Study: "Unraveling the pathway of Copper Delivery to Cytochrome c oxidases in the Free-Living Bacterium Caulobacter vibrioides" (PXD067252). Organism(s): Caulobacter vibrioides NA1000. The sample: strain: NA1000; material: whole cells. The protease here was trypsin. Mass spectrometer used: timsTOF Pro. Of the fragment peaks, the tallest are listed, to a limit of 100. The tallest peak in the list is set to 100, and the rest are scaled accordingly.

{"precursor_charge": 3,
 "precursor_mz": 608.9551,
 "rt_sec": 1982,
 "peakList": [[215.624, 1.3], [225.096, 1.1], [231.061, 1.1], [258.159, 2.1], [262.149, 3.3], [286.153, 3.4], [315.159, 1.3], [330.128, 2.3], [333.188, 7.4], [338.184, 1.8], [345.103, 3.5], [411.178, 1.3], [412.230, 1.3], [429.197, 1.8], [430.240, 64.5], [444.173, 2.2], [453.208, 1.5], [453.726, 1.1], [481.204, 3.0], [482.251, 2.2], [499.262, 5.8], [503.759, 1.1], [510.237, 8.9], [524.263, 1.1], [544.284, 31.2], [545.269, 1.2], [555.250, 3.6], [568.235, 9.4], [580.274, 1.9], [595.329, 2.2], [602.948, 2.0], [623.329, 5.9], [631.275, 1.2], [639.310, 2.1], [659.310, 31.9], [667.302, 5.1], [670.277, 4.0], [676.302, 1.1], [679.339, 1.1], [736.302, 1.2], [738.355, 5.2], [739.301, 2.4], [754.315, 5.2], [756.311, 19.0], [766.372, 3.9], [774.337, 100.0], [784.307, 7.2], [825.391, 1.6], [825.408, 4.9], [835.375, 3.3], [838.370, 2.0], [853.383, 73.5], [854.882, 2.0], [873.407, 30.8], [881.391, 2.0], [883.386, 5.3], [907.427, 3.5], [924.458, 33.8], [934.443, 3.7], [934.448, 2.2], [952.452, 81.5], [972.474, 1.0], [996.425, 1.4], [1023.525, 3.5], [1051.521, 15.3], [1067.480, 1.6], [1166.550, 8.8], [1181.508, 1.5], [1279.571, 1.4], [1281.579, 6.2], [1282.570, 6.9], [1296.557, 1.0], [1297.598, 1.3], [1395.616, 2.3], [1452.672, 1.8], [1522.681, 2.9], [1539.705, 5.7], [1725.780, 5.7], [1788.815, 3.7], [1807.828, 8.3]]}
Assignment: VWSHLDDVVDDNPASR [confident]
Formula: C78H117N23O28; Intensity explained: 80%; Backbone bonds with an ion: 13 of 15; Source protein: TonB-dependent receptor (CCNA_02910, A0A0H3CBS1); Residues: 893-908; Protein's organism: Caulobacter vibrioides; Specificity: one end was not made by the enzyme; Order taken from the database: H4-L5, S15-R16
Ion assignments: y4++ 215.624, int. SH 225.096, int. DD 231.061, a2 258.159, y2 262.149, b2 286.153, int. DDV 330.128, y3 333.188, int. SHL 338.184, int. DDN 345.103, int. WSH 411.178, y4-H2O 412.230, int. DDVV 429.197, y4 430.240, int. VDDN 444.173, int. SHLD 453.208, int. HLDD 481.204, int. WSHL 524.263, y5 544.284, parent-H2O+++ 602.948, b5 623.329, y6 659.310, b6 738.355, y7 774.337, a7 825.391, b7-H2O 835.375, b7 853.383, y15-NH3++ 854.882, y8 873.407, a8 924.458, b8-H2O 934.443, b8 952.452, y9 972.474, a9 1023.525, b9 1051.521, b10 1166.550, b11 1281.579, y12-H2O 1297.598, b12 1395.616, y13 1452.672, y14-NH3 1522.681, y14 1539.705, y15 1725.780